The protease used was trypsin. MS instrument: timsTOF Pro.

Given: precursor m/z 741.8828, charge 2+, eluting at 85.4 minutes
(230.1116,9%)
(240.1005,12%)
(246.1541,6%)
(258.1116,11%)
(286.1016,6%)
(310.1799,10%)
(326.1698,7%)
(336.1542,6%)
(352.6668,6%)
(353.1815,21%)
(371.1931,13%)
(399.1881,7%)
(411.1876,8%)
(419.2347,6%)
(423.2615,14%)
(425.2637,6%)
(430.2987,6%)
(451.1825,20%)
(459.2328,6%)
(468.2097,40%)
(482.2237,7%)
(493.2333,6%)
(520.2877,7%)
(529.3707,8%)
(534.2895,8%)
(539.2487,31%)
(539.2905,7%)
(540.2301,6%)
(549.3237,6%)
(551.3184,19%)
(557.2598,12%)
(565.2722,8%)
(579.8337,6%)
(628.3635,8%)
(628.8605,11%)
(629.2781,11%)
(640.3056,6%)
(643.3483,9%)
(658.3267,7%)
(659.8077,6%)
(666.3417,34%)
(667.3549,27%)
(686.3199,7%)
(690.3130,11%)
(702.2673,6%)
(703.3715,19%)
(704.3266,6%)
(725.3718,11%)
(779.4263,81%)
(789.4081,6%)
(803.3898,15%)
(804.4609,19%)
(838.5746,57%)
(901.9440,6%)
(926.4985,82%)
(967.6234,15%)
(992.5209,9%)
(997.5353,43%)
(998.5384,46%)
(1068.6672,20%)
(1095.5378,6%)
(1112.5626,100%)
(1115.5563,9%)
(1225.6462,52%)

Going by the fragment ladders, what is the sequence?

Precursor m/z = 741.8828, charge = 2+, neutral mass = 1481.751 Da.

y ladder (C-terminus first), start = water + proton (19.018):
y2 310.1799: +291.1621 = possibly K + Y
y3 423.2615: +113.0816 = L/I
y4 551.3184: +128.0569 = Q
y5 666.3417: +115.0233 = D
y6 779.4263: +113.0846 = L/I
y7 926.4985: +147.0722 = F
y8 997.5353: +71.0368 = A
y9 1112.5626: +115.0273 = D
y10 1225.6462: +113.0836 = L/I
Beyond the last y ion, up to the whole peptide (MH+): 257.11 = possibly A + W, or E + Q

Start at 1.007 (a proton) and follow the b series from the N-terminus:
b2 258.1116: +257.1043 = possibly A + W, or E + Q
b3 371.1931: +113.0815 = L/I
b(n) 557.2598: +186.0667 = possibly W, or A + D, or E + G
b(n) 704.3266: +147.0668 = F

So far the sequence reads (257.1043 Da)LDAFLDQL(291.1621 Da), with masses in place of the unread parts. Read L as L or I.

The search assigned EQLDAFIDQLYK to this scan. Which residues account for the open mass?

- EQ: calculated 257.101, observed 257.1043
- YK: calculated 291.158, observed 291.1621
The peptide's calculated mass is 1481.740 Da.

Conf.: near certain
Assignments: 230.1116 is a2, 240.1005 is b2-H2O, 258.1116 is b2, 310.1799 is y2, 353.1815 is b3-H2O, 371.1931 is b3, 423.2615 is y3, 468.2097 is b4-H2O, 534.2895 is y4-NH3, 539.2487 is b5-H2O, 540.2301 is b5-NH3, 551.3184 is y4, 557.2598 is b5, 666.3417 is y5, 686.3199 is b6-H2O, 704.3266 is b6, 779.4263 is y6, 926.4985 is y7, 997.5353 is y8, 998.5384 is y8 isotope, 1095.5378 is y9-NH3, 1112.5626 is y9, 1225.6462 is y10